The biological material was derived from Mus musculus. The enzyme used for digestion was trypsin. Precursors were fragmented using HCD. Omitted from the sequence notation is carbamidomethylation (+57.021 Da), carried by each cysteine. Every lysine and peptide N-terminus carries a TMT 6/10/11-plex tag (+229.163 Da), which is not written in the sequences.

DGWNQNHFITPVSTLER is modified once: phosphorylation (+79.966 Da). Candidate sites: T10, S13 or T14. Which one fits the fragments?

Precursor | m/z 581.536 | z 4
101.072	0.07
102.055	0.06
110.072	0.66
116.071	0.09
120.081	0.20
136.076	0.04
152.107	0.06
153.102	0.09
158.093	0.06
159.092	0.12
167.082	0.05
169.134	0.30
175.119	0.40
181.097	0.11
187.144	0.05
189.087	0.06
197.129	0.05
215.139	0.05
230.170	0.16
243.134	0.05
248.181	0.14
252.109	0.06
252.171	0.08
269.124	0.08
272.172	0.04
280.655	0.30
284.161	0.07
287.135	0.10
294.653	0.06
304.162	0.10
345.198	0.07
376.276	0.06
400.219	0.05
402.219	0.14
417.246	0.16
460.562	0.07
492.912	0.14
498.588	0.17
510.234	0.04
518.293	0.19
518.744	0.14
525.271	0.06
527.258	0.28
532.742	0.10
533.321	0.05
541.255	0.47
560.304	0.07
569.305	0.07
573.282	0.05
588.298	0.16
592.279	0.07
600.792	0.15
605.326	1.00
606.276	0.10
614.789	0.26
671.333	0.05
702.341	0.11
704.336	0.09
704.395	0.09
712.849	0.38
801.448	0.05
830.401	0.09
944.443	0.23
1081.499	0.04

T10 bears the modification, and the peptide is DGWNQNHFIT[Phospho]PVSTLER. Ion evidence (y5+ at 605.326, y6+ at 704.395 and y7+ at 801.448) fits T10, not S13. T10 accounts for y4+ at 518.293, y5+ at 605.326 and y6+ at 704.395, which T14 cannot do.

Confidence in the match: 99%
Peak labels:
  175.119 y1+
  304.162 y2+
  417.246 y3+
  518.293 y4+
  605.326 y5+
  704.395 y6+
  801.448 y7+
  460.562 y11+++
  345.198 b1+
  402.219 b2+
  588.298 b3+
  702.341 b4+
  830.401 b5+
  944.443 b6+
  1081.499 b7+
  541.255 b7++
  614.789 b8++
  671.333 b9++
  158.093 y1-NH3+
  287.135 y2-NH3+
  400.219 y3-NH3+
  294.653 y5-NH3++
  532.742 b7-NH3++
  606.276 b8-NH3++
  712.849 b10-H3PO4++
  560.304 a3+
  169.134 int(PV-CO)
  187.144 int(TL-CO)
  189.087 int(ST)
  197.129 int(PV)
  215.139 int(TL)
  243.134 int(LE)
  252.109 int(NH)
  284.161 int(PVS)
  101.072 immonium Q
  102.055 immonium E
  110.072 immonium H
  120.081 immonium F
  159.092 immonium W
  230.170 intact tag